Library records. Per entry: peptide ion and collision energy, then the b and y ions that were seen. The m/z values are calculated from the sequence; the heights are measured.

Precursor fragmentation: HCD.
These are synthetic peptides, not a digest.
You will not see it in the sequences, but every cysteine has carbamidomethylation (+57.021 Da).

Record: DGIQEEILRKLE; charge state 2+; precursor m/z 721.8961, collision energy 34
148.060 130 y1
173.056 160 b2
261.145 340 y2
286.140 999 b3
386.258 30 y6 2+
389.239 300 y3
414.198 250 b4
450.779 40 y7 2+
527.780 40 b9 2+
543.241 160 b5
545.341 470 y4
579.330 619 y9 2+
591.828 80 b10 2+
635.872 180 y10 2+
648.370 589 b11 2+
658.425 410 y5
664.383 470 y11 2+
672.284 130 b6
771.509 330 y6
785.368 50 b7
900.551 460 y7
1029.594 200 y8
1054.553 20 b9

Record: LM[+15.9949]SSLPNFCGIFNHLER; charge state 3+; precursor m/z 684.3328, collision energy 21
261.127 259 b2
348.159 37 b3
548.275 74 b5
752.362 666 y12 2+
808.904 111 y13 2+
815.416 37 y6
852.420 148 y14 2+
895.936 999 y15 2+

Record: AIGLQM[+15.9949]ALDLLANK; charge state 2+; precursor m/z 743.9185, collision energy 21
147.113 71 y1
185.128 143 b2
242.150 178 b3
261.156 250 y2
332.193 464 y3
355.234 214 b4
445.277 214 y4
483.293 143 b5
558.361 143 y5
566.805 321 y10 2+
623.347 143 y11 2+
630.328 143 b6
651.858 999 y12 2+
673.388 250 y6
701.365 107 b7
708.400 107 y13 2+
786.472 178 y7
814.449 107 b8
857.509 214 y8
929.476 107 b9
1004.544 285 y9
1042.560 143 b10
1132.603 357 y10
1155.644 178 b11
1226.681 107 b12
1302.709 250 y12
1340.724 36 b13

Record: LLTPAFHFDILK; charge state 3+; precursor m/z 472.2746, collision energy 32
147.113 739 y1
187.144 130 y3 2+
227.175 619 b2
260.197 390 y2
328.223 60 b3
373.281 230 y3
386.721 160 y6 2+
460.255 130 y7 2+
488.308 130 y4
495.774 190 y8 2+
544.300 999 y9 2+
594.824 340 y10 2+
635.376 240 y5
772.435 290 y6
919.504 220 y7
990.541 200 y8
1042.536 50 b9
1087.594 140 y9